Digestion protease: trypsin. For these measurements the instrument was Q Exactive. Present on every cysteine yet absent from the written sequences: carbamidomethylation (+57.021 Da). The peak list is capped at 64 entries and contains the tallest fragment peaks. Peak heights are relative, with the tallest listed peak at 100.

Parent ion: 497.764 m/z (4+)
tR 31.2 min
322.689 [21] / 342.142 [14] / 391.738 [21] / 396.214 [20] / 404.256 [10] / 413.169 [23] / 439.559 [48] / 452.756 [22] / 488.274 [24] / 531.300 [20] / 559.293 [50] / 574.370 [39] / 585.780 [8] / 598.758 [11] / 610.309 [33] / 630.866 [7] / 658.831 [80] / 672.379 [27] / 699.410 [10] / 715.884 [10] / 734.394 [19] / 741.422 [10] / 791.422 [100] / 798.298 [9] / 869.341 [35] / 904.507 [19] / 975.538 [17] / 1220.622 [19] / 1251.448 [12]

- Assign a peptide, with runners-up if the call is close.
    IGKMEIPDEALGCGLTRK, confident, 99%

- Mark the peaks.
  791.42 → y7
658.83 → y12++
559.29 → b5
439.56 → y12+++
574.37 → y5
610.31 → y11++
672.38 → b6
488.27 → y9++
413.17 → int PDEA
452.76 → y8++
531.30 → a5
396.21 → y7++
904.51 → y8
734.39 → y6
975.54 → y9
404.26 → y3

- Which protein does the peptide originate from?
  L-ascorbate oxidase (AAO, Q8LPL3), residues 548 to 565; the same sequence is also encoded elsewhere (other genes: 2).